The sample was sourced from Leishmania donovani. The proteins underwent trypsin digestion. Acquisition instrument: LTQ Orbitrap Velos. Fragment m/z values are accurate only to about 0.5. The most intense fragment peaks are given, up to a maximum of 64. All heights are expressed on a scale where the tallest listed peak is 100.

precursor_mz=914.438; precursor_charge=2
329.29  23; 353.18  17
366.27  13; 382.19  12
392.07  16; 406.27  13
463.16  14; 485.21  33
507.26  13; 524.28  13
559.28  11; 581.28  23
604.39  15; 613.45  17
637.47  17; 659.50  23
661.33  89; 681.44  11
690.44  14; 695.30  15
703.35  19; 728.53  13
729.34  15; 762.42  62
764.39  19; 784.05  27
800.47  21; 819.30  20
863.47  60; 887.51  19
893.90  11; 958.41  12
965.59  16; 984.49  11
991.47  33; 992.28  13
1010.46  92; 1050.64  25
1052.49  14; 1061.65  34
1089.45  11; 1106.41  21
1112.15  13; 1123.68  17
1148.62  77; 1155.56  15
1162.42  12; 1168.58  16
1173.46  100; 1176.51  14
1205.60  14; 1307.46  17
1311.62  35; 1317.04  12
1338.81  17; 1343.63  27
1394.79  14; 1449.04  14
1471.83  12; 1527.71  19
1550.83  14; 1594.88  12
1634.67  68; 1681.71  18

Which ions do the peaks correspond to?
392.07 [y3]; 485.21 [b5]; 507.26 [y4]; 524.28 [b6-H2O]; 604.39 [y5]; 661.33 [y6]; 762.42 [y7]; 800.47 [b8-H2O]; 863.47 [y8]; 965.59 [b9]; 1010.46 [y9]; 1155.56 [y10-H2O]; 1173.46 [y10]; 1343.63 [y12]; 1471.83 [y13]; 1550.83 [b15]; 1681.71 [b16]

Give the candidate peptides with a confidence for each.
  GGIEQGLYFTTGPDNMK (0.99)